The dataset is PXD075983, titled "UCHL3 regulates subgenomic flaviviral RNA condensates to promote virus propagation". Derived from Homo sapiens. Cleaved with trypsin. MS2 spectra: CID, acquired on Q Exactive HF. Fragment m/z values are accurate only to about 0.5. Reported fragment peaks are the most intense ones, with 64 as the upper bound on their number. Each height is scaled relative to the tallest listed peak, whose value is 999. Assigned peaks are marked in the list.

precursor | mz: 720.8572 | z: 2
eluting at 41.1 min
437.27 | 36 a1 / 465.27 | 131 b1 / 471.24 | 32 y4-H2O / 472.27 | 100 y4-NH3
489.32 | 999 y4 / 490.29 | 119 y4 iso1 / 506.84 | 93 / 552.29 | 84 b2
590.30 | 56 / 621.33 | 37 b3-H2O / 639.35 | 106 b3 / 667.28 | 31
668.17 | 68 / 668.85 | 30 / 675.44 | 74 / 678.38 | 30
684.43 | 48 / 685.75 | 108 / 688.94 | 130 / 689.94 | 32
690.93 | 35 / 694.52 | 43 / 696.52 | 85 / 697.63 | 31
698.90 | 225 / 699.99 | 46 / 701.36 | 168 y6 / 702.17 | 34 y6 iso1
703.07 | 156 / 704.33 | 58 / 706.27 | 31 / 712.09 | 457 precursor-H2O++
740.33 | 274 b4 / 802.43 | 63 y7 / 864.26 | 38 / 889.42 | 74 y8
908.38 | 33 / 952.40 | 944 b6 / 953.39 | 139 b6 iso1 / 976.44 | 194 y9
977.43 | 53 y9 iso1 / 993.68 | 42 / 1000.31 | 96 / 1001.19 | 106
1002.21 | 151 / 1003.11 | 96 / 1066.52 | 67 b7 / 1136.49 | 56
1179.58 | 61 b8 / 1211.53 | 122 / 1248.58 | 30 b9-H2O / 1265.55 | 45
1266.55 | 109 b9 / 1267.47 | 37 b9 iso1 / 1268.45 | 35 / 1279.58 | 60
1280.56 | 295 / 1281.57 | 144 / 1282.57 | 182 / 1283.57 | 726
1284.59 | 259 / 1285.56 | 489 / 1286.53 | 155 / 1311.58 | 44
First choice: [TMTpro]-C[Carbamidomethyl]SSTPDNLSR
Conf.: near certain
Other possibilities: -
Theoretical neutral mass: 1439.6999 Da; Share of listed intensity explained: 49%; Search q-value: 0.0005; Source protein: Calmodulin-regulated spectrin-associated protein 1 (CAMSAP1, Q5T5Y3); Position in protein: 1386-1395; Species: Homo sapiens; Precursor neutral mass: 1439.700 Da